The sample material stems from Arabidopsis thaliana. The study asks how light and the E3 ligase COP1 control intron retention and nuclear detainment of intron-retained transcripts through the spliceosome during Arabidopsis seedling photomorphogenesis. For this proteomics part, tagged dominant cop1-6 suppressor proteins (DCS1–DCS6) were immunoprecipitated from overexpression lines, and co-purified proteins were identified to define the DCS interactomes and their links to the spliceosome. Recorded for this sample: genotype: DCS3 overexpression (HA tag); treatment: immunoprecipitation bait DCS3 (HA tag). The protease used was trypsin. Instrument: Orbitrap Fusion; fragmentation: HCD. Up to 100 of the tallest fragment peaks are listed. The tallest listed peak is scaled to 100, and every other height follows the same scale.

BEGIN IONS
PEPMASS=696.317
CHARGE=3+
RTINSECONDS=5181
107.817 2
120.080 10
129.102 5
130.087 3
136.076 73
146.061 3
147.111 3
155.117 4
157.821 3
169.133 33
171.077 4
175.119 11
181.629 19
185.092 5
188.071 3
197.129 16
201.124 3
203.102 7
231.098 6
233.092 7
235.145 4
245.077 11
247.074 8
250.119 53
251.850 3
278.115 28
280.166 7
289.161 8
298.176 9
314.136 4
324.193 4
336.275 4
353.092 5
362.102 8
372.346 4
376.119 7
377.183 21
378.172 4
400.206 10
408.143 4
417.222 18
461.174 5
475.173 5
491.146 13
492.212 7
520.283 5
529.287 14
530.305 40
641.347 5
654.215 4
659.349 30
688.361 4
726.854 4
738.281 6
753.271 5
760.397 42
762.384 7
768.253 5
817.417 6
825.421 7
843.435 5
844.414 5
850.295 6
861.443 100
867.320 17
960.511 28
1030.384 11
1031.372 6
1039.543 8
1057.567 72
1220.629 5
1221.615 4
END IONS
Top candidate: NYVDMDEYPVTTELQNR - 99%
Modified residues: none; Formula: C89H135N23O33S; Explained intensity: 81%; Bond coverage: 14 of 16; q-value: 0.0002; Stretches of unproven order: N1-Y2, M5-D6
What each peak is: y1 (175.119); y2 (289.161); y3 (417.222); y4 (530.305); y5 (659.349); y6 (760.397); y7 (861.443); y8 (960.511); y9 (1057.567); y9 2+ (529.287); y10 (1220.629); b2 (278.115); b3 (377.183); b4 (492.212); b6 (738.281); b7 (867.320); b8 (1030.384); y7-H2O (843.435); y7-NH3 (844.414); y9-H2O 2+ (520.283); b7-NH3 (850.295); a2 (250.119); internal PV-CO (169.133); internal TT-H2O (185.092); internal PV (197.129); internal VT (201.124); internal TT (203.102); internal TE (231.098); internal DE (245.077); internal DM (247.074); internal PVT-H2O (280.166); internal PVT (298.176); internal DMD (362.102); internal MDE (376.119); internal DEY (408.143); internal VDMD (461.174); internal DMDE (491.146); imm. Y (136.076)